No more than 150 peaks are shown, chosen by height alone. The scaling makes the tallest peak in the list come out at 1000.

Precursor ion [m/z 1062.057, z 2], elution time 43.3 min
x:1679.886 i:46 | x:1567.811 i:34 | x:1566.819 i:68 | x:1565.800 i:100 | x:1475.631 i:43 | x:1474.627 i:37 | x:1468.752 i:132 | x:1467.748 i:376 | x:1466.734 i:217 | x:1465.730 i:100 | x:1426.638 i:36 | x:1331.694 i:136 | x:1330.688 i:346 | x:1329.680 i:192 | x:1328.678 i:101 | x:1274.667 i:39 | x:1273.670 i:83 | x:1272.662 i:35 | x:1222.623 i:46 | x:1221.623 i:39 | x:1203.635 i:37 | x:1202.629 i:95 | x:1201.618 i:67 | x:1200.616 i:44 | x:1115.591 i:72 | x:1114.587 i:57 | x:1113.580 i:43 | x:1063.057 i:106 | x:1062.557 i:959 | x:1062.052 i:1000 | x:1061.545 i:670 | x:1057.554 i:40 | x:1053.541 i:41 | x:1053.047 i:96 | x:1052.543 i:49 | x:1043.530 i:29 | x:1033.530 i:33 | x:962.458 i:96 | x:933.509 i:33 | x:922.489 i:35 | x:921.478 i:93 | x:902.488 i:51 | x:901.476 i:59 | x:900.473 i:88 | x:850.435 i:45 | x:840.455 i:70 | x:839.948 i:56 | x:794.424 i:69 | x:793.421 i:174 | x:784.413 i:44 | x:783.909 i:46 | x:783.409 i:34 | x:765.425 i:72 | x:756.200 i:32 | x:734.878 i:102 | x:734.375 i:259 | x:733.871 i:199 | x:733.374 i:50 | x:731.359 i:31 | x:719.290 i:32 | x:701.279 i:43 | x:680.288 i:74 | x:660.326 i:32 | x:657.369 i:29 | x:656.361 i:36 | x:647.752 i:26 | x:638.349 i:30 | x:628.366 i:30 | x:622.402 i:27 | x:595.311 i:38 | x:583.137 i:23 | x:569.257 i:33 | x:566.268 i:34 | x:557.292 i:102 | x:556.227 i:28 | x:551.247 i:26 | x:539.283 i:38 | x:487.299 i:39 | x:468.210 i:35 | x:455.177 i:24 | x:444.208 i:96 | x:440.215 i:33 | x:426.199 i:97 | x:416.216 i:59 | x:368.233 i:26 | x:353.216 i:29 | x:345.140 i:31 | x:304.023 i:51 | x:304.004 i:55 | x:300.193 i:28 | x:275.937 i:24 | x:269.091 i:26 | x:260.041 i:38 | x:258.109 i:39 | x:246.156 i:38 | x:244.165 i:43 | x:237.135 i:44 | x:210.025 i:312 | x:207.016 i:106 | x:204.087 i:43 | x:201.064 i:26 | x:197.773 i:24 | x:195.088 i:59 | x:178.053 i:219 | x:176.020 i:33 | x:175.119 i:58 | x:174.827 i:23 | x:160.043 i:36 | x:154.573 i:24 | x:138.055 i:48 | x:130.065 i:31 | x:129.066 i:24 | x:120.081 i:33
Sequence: AGESVLVHGASGGVGLAACQIAR
Est. probability: 99%
Modifications: none
Molecular formula: C89H151N29O29S
Intensity explained: 55%
Backbone bonds with an ion: 14 of 22
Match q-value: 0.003
Protein: Quinone oxidoreductase (CRYZ, Q08257)
Residues: 148-170
Measured neutral mass: 2122.099 Da
Order not fixed by the main ion series: A1-G2, G12-V14, G15-C19, Q20-I21
Ion assignments: b2 129.066, y1 175.119, y2 246.156, b3 258.109, int(SVL) 300.193, b4 345.140, a5 416.216, b5-H2O 426.199, b5 444.208, y4 487.299, b6-H2O 539.283, b6 557.292, a7 628.366, b7-H2O 638.349, b7 656.361, b7 M+1 657.369, y16²⁺ 734.375, y16²⁺ M+1 734.878, a8 765.425, y17²⁺ 783.909, y17²⁺ M+1 784.413, b8 793.421, b8 M+1 794.424, y18²⁺ 840.455, b9 850.435, b10 921.478, b10 M+1 922.489, y20²⁺ 933.509, p-H2O²⁺ 1053.047, p-H2O²⁺ M+1 1053.541, p²⁺ 1062.052, p²⁺ M+1 1062.557, p²⁺ M+2 1063.057, y12 1115.591, y13 1202.629, y13 M+1 1203.635, b14 1221.623, b14 M+1 1222.623, y14 1273.670, y14 M+1 1274.667, y15 1330.688, y15 M+1 1331.694, y16 1467.748, y16 M+1 1468.752, y18 1679.886

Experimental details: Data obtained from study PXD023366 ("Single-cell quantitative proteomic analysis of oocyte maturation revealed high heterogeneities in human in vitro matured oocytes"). Biological source: Homo sapiens. Sample conditions: material: oocyte (single cell); time: germinal vesicle stage; treatment: none (immature). The proteins underwent trypsin digestion. Fragmentation: HCD; instrument: Q Exactive HF.